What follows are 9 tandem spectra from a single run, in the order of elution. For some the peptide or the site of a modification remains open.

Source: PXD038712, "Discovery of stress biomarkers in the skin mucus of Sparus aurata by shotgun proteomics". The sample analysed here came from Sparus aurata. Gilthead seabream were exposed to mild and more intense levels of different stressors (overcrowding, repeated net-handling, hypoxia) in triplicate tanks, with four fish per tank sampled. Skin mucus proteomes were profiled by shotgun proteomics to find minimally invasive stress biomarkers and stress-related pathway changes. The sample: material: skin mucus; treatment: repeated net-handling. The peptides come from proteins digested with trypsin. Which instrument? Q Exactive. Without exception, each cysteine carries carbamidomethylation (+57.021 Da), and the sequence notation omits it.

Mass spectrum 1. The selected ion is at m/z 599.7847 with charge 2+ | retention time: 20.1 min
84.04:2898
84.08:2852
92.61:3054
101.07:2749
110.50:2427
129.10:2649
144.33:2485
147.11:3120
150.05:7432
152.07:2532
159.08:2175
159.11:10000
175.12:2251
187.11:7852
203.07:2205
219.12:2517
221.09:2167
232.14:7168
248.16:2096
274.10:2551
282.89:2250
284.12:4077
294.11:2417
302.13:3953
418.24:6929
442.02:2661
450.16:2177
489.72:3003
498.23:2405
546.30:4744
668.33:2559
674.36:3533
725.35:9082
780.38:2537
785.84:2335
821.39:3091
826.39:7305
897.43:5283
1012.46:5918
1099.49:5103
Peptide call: VSDATGSMTTTK
Probability correct: 99%
Lower-ranked matches: none close
Interpreted peaks:
84.04:2898 = none
84.08:2852 = immonium K-NH3
92.61:3054 = none
101.07:2749 = none
110.50:2427 = none
129.10:2649 = y1-H2O
144.33:2485 = none
147.11:3120 = y1
150.05:7432 = none
152.07:2532 = none
159.08:2175 = int(TG)
159.11:10000 = a2
175.12:2251 = none
187.11:7852 = b2
203.07:2205 = int(SD)
219.12:2517 = none
221.09:2167 = none
232.14:7168 = none
248.16:2096 = y2
274.10:2551 = int(SDA)
282.89:2250 = none
284.12:4077 = b3-H2O
294.11:2417 = none
302.13:3953 = b3
418.24:6929 = none
442.02:2661 = none
450.16:2177 = none
489.72:3003 = none
498.23:2405 = none
546.30:4744 = none
668.33:2559 = y6
674.36:3533 = none
725.35:9082 = y7
780.38:2537 = none
785.84:2335 = none
821.39:3091 = none
826.39:7305 = y8
897.43:5283 = y9
1012.46:5918 = y10
1099.49:5103 = y11

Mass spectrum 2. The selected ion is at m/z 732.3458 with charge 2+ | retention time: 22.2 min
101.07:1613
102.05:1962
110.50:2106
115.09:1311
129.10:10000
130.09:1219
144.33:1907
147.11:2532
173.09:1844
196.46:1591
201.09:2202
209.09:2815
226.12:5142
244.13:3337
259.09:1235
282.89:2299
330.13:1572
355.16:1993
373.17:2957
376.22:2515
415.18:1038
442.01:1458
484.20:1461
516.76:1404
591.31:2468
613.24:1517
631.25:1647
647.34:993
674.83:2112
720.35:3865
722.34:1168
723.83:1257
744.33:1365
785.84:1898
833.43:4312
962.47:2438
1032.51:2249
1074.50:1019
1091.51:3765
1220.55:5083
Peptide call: DKEEEIESQTQK
Probability correct: 99%
Lower-ranked matches: none close
Interpreted peaks:
101.07:1613 = immonium Q
102.05:1962 = immonium E
110.50:2106 = none
115.09:1311 = none
129.10:10000 = y1-H2O
130.09:1219 = y1-NH3
144.33:1907 = none
147.11:2532 = y1
173.09:1844 = none
196.46:1591 = none
201.09:2202 = none
209.09:2815 = none
226.12:5142 = b2-H2O
244.13:3337 = b2
259.09:1235 = int(EE)
282.89:2299 = none
330.13:1572 = none
355.16:1993 = b3-H2O
373.17:2957 = b3
376.22:2515 = y3
415.18:1038 = none
442.01:1458 = none
484.20:1461 = b4-H2O
516.76:1404 = none
591.31:2468 = y5
613.24:1517 = b5-H2O
631.25:1647 = b5
647.34:993 = none
674.83:2112 = y11^2
720.35:3865 = y6
722.34:1168 = none
723.83:1257 = parent-NH3^2
744.33:1365 = b6
785.84:1898 = none
833.43:4312 = y7
962.47:2438 = y8
1032.51:2249 = none
1074.50:1019 = y9-NH3
1091.51:3765 = y9
1220.55:5083 = y10

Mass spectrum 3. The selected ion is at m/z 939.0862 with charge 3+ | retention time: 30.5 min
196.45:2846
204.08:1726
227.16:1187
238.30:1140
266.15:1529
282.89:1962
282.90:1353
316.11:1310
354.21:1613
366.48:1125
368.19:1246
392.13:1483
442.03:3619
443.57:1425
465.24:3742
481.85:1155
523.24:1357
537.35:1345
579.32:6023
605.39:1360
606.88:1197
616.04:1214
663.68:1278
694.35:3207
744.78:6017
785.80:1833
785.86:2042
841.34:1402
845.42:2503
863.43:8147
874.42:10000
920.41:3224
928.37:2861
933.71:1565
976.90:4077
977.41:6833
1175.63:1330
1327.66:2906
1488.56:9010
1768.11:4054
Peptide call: LHSNPVSQPPAAQPSSCESSCASSSSR
Probability correct: 60%
Lower-ranked matches: another sequence or form 40%
Interpreted peaks:
196.45:2846 = none
204.08:1726 = none
227.16:1187 = none
238.30:1140 = none
266.15:1529 = int(PPA)
282.89:1962 = none
282.90:1353 = none
316.11:1310 = none
354.21:1613 = none
366.48:1125 = none
368.19:1246 = b7^2
392.13:1483 = none
442.03:3619 = none
443.57:1425 = none
465.24:3742 = int(PPAAQ)
481.85:1155 = none
523.24:1357 = y5
537.35:1345 = none
579.32:6023 = none
605.39:1360 = none
606.88:1197 = none
616.04:1214 = none
663.68:1278 = none
694.35:3207 = none
744.78:6017 = y14^2
785.80:1833 = none
785.86:2042 = none
841.34:1402 = y8
845.42:2503 = b8-H2O
863.43:8147 = b8
874.42:10000 = none
920.41:3224 = none
928.37:2861 = y9
933.71:1565 = none
976.90:4077 = y19^2
977.41:6833 = y19^2 isotope
1175.63:1330 = none
1327.66:2906 = b13
1488.56:9010 = y14
1768.11:4054 = none

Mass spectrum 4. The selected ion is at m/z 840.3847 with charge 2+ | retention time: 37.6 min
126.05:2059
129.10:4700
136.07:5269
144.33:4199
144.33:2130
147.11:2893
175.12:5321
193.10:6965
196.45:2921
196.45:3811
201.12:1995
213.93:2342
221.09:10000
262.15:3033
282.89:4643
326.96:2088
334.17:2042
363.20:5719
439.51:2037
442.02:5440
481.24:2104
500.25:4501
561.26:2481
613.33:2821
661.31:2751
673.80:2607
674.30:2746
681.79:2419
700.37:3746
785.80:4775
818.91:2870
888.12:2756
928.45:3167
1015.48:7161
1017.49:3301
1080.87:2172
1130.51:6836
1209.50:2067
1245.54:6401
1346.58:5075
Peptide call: GYLTDDSNNSLHTSR
Probability correct: 99%
Lower-ranked matches: none close
Interpreted peaks:
126.05:2059 = none
129.10:4700 = none
136.07:5269 = immonium Y
144.33:4199 = none
144.33:2130 = none
147.11:2893 = none
175.12:5321 = y1
193.10:6965 = a2
196.45:2921 = none
196.45:3811 = none
201.12:1995 = int(SL)
213.93:2342 = none
221.09:10000 = b2
262.15:3033 = y2
282.89:4643 = none
326.96:2088 = none
334.17:2042 = b3
363.20:5719 = y3
439.51:2037 = none
442.02:5440 = none
481.24:2104 = none
500.25:4501 = y4
561.26:2481 = none
613.33:2821 = y5
661.31:2751 = none
673.80:2607 = y12^2
674.30:2746 = y12^2 isotope
681.79:2419 = none
700.37:3746 = y6
785.80:4775 = none
818.91:2870 = none
888.12:2756 = none
928.45:3167 = y8
1015.48:7161 = y9
1017.49:3301 = none
1080.87:2172 = none
1130.51:6836 = y10
1209.50:2067 = none
1245.54:6401 = y11
1346.58:5075 = y12

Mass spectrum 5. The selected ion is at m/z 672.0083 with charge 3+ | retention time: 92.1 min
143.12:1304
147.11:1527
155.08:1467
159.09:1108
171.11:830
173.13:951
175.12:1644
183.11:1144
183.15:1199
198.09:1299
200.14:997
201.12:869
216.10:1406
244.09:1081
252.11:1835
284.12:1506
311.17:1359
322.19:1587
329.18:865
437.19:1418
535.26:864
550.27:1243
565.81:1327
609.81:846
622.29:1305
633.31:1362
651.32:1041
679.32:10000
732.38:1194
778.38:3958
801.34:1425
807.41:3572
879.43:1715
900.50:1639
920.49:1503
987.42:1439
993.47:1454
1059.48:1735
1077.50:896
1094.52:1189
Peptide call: NHNALTVGITNTVGSSICR
Probability correct: 99%
Lower-ranked matches: none close
Interpreted peaks:
143.12:1304 = int(GI-CO)
147.11:1527 = none
155.08:1467 = none
159.09:1108 = none
171.11:830 = int(GI)
173.13:951 = int(TV-CO)
175.12:1644 = y1
183.11:1144 = int(TV-H2O)
183.15:1199 = none
198.09:1299 = int(TN-H2O)
200.14:997 = none
201.12:869 = int(TV)
216.10:1406 = int(TN)
244.09:1081 = none
252.11:1835 = b2
284.12:1506 = none
311.17:1359 = int(ITN-H2O)
322.19:1587 = none
329.18:865 = int(ITN)
437.19:1418 = b4
535.26:864 = y4
550.27:1243 = b5
565.81:1327 = none
609.81:846 = b12-H2O^2
622.29:1305 = y5
633.31:1362 = b6-H2O
651.32:1041 = b6
679.32:10000 = y6
732.38:1194 = b7-H2O
778.38:3958 = y7
801.34:1425 = none
807.41:3572 = b8
879.43:1715 = y8
900.50:1639 = none
920.49:1503 = b9
987.42:1439 = none
993.47:1454 = y9
1059.48:1735 = none
1077.50:896 = y10-NH3
1094.52:1189 = y10

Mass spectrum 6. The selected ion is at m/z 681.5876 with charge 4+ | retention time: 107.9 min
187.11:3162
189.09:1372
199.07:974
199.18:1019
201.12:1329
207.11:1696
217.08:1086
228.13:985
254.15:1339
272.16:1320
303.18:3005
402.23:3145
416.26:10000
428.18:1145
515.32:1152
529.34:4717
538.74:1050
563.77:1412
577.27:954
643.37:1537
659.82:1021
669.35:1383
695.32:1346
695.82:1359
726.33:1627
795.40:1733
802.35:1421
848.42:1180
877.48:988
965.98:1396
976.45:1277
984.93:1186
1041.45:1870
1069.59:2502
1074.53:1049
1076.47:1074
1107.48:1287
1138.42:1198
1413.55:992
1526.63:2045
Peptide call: DTDQYERDDFQIKPTDNLILAGR
Probability correct: 90%
Lower-ranked matches: none close
Interpreted peaks:
187.11:3162 = none
189.09:1372 = a2
199.07:974 = b2-H2O
199.18:1019 = none
201.12:1329 = none
207.11:1696 = none
217.08:1086 = b2
228.13:985 = int(NL)
254.15:1339 = none
272.16:1320 = none
303.18:3005 = y3
402.23:3145 = none
416.26:10000 = y4
428.18:1145 = int(PTDN)
515.32:1152 = none
529.34:4717 = y5
538.74:1050 = none
563.77:1412 = none
577.27:954 = int(QYER)
643.37:1537 = none
659.82:1021 = none
669.35:1383 = none
695.32:1346 = none
695.82:1359 = none
726.33:1627 = none
795.40:1733 = none
802.35:1421 = none
848.42:1180 = none
877.48:988 = none
965.98:1396 = none
976.45:1277 = none
984.93:1186 = none
1041.45:1870 = b17^2
1069.59:2502 = y10
1074.53:1049 = none
1076.47:1074 = none
1107.48:1287 = none
1138.42:1198 = b9
1413.55:992 = b11
1526.63:2045 = b12

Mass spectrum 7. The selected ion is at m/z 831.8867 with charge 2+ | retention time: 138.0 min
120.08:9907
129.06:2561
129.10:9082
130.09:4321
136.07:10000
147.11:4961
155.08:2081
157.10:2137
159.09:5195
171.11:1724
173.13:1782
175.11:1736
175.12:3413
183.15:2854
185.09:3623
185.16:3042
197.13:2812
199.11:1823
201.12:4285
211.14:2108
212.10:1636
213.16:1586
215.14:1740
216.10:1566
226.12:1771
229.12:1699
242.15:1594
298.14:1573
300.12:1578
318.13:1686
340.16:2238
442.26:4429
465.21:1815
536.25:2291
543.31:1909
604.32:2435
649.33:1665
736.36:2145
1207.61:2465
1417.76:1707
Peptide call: TTDFSDFLSIAGCTK
Probability correct: 90%
Lower-ranked matches: none close
Interpreted peaks:
120.08:9907 = immonium F
129.06:2561 = none
129.10:9082 = y1-H2O
130.09:4321 = y1-NH3
136.07:10000 = none
147.11:4961 = y1
155.08:2081 = none
157.10:2137 = none
159.09:5195 = none
171.11:1724 = none
173.13:1782 = none
175.11:1736 = a2
175.12:3413 = none
183.15:2854 = none
185.09:3623 = b2-H2O
185.16:3042 = none
197.13:2812 = none
199.11:1823 = none
201.12:4285 = none
211.14:2108 = none
212.10:1636 = none
213.16:1586 = none
215.14:1740 = none
216.10:1566 = none
226.12:1771 = none
229.12:1699 = none
242.15:1594 = int(IAG)
298.14:1573 = none
300.12:1578 = b3-H2O
318.13:1686 = b3
340.16:2238 = none
442.26:4429 = none
465.21:1815 = y4
536.25:2291 = y5
543.31:1909 = none
604.32:2435 = none
649.33:1665 = y6
736.36:2145 = y7
1207.61:2465 = none
1417.76:1707 = none

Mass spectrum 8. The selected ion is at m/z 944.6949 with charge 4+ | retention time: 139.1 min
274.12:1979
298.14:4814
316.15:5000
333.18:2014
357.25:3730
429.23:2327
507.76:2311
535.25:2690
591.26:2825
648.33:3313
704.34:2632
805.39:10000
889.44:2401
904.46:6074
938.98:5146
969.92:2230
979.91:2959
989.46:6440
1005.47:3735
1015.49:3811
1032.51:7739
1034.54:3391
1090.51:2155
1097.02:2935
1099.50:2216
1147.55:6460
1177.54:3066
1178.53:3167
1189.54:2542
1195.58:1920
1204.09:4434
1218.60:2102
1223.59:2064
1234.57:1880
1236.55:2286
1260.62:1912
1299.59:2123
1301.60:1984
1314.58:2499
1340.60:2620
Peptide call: KPEFIHMSPGVQMQAGGDVLGQQYSTPEEVLCDK
Probability correct: 60%
Lower-ranked matches: another sequence or form 40%
Interpreted peaks:
274.12:1979 = none
298.14:4814 = none
316.15:5000 = none
333.18:2014 = none
357.25:3730 = none
429.23:2327 = none
507.76:2311 = none
535.25:2690 = y4
591.26:2825 = none
648.33:3313 = none
704.34:2632 = none
805.39:10000 = none
889.44:2401 = b17-H2O^2
904.46:6074 = none
938.98:5146 = none
969.92:2230 = none
979.91:2959 = none
989.46:6440 = y8
1005.47:3735 = b19^2
1015.49:3811 = none
1032.51:7739 = none
1034.54:3391 = none
1090.51:2155 = y9
1097.02:2935 = none
1099.50:2216 = none
1147.55:6460 = y21^2
1177.54:3066 = y10
1178.53:3167 = none
1189.54:2542 = none
1195.58:1920 = none
1204.09:4434 = none
1218.60:2102 = b23^2
1223.59:2064 = none
1234.57:1880 = none
1236.55:2286 = none
1260.62:1912 = none
1299.59:2123 = none
1301.60:1984 = none
1314.58:2499 = none
1340.60:2620 = y11

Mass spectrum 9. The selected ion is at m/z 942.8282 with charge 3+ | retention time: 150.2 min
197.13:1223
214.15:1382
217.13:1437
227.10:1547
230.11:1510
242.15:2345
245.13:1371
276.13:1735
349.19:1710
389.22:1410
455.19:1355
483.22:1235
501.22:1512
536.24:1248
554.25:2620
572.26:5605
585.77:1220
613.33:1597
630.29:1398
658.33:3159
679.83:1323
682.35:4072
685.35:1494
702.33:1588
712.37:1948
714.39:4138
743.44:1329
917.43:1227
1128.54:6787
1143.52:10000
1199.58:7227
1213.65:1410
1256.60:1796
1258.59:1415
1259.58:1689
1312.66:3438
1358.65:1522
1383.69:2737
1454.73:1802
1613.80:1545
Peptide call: QLFQLLLQNDPFLLPEVCPHYNK
Probability correct: 90%
Lower-ranked matches: none close
Interpreted peaks:
197.13:1223 = none
214.15:1382 = a2
217.13:1437 = none
227.10:1547 = none
230.11:1510 = none
242.15:2345 = b2
245.13:1371 = none
276.13:1735 = none
349.19:1710 = none
389.22:1410 = b3
455.19:1355 = int(QNDP)
483.22:1235 = none
501.22:1512 = none
536.24:1248 = none
554.25:2620 = none
572.26:5605 = y9^2
585.77:1220 = none
613.33:1597 = b5-NH3
630.29:1398 = none
658.33:3159 = y5
679.83:1323 = none
682.35:4072 = none
685.35:1494 = y11^2
702.33:1588 = none
712.37:1948 = none
714.39:4138 = none
743.44:1329 = b6
917.43:1227 = y7
1128.54:6787 = none
1143.52:10000 = y9
1199.58:7227 = none
1213.65:1410 = b10
1256.60:1796 = y10
1258.59:1415 = none
1259.58:1689 = none
1312.66:3438 = none
1358.65:1522 = none
1383.69:2737 = none
1454.73:1802 = none
1613.80:1545 = y13